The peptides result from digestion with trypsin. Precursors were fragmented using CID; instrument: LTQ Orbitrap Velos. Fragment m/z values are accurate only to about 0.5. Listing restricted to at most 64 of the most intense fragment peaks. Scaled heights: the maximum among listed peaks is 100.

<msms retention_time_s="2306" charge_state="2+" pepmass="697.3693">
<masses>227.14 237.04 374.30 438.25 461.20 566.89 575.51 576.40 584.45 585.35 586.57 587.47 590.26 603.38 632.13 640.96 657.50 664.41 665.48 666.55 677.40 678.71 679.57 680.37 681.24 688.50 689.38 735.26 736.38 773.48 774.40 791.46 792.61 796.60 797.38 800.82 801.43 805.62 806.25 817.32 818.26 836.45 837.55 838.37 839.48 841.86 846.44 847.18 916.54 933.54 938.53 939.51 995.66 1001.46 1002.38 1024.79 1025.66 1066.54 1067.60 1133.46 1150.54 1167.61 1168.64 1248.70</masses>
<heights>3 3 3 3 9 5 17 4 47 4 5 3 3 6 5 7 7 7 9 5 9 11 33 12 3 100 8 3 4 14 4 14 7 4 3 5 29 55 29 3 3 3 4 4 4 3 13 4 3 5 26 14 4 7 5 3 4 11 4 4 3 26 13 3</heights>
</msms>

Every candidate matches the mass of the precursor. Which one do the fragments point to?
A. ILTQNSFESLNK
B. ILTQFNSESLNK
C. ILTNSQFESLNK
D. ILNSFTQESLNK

Answer: B (ILTQFNSESLNK).

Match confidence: 0.99
Assigned peaks: [(374.30, "y3"), (461.20, "y4"), (590.26, "y5"), (677.40, "y6"), (791.46, "y7"), (938.53, "y8"), (1066.54, "y9"), (1167.61, "y10"), (584.45, "y10^2"), (640.96, "y11^2"), (227.14, "b2"), (603.38, "b5"), (933.54, "b8"), (773.48, "y7-H2O"), (1150.54, "y10-NH3"), (438.25, "b4-H2O"), (916.54, "b8-NH3"), (575.51, "y10-H2O^2 or a5"), (688.50, "precursor-H2O^2"), (792.61, "y7 isotope"), (939.51, "y8 isotope"), (1067.60, "y9 isotope"), (1168.64, "y10 isotope")]